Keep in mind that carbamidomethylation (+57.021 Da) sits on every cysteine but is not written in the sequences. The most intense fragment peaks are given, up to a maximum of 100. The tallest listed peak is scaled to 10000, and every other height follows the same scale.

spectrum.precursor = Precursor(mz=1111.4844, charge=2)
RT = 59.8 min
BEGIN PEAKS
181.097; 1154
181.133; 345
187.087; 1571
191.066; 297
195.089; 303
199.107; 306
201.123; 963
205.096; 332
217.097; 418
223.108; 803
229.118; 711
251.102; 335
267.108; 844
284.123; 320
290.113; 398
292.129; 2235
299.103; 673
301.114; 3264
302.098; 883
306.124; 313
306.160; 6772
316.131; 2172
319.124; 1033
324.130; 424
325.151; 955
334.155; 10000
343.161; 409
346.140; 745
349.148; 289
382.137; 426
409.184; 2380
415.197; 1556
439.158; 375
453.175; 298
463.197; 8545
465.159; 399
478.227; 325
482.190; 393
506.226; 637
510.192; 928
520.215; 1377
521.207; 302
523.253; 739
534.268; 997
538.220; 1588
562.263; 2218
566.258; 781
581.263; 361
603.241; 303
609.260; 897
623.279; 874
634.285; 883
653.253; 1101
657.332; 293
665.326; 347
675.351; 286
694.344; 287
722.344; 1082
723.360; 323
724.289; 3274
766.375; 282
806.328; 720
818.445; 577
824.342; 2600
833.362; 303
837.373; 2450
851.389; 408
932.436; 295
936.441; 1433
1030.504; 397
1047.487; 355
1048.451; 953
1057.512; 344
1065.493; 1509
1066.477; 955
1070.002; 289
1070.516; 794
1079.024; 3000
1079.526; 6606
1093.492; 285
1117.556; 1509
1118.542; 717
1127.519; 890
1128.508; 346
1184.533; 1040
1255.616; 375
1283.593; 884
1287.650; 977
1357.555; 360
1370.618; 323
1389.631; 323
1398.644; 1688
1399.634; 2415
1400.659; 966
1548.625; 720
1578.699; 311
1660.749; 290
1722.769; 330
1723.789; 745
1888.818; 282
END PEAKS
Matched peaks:
191.066 → y2
301.114 → y3-H2O
302.098 → y3-NH3
306.160 → a2
319.124 → y3
324.130 → int. EHG
334.155 → b2
343.161 → int. PTGS
349.148 → int. YQG
382.137 → int. DEH
409.184 → int. HGVD
415.197 → int. WEV
439.158 → int. DEHG
453.175 → int. ADEH
463.197 → b3
465.159 → y4-NH3
482.190 → y4
506.226 → int. PTGSY
534.268 → a4
562.263 → b4
634.285 → int. PTGSYQ
657.332 → b5-H2O
675.351 → b5
806.328 → y8-H2O
824.342 → y8
1127.519 → b9
1184.533 → b10
1255.616 → a11
1283.593 → b11
1398.644 → b12
1578.699 → b14-H2O
1722.769 → b16-H2O
1888.818 → y18
Rank 1: FWEVIADEHGVDPTGSYQGD
ID confidence: near certain
Alternative assignments: none
Modified residues: none | Formula: C99H136N24O35 | Calculated monoisotopic mass: 2220.9600 Da | Error: -2.6 ppm | Matched intensity: 46% | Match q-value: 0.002 | Precursor neutral mass: 2220.954 Da | Peptide ends: one end was not made by the enzyme | Residues whose order the peaks leave open: F1-W2, A6-H9, P13-S16, G19-D20

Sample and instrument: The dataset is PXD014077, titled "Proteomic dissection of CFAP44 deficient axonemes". Sample source (organism): Leishmania mexicana MHOM/GT/2001/U1103. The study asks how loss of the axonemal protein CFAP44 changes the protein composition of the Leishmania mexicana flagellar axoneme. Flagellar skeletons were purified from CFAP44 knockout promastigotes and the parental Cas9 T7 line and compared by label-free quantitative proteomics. The sample: strain: MHOM/GT/2001/U1103 Cas9 T7; material: flagellar skeletons (axonemes) of promastigotes; genotype: parental (Cas9 T7); extract: detergent- and salt-insoluble flagellar skeleton fraction. Digestion enzyme: trypsin. The measurements used Q Exactive as the mass spectrometer and HCD for fragmentation.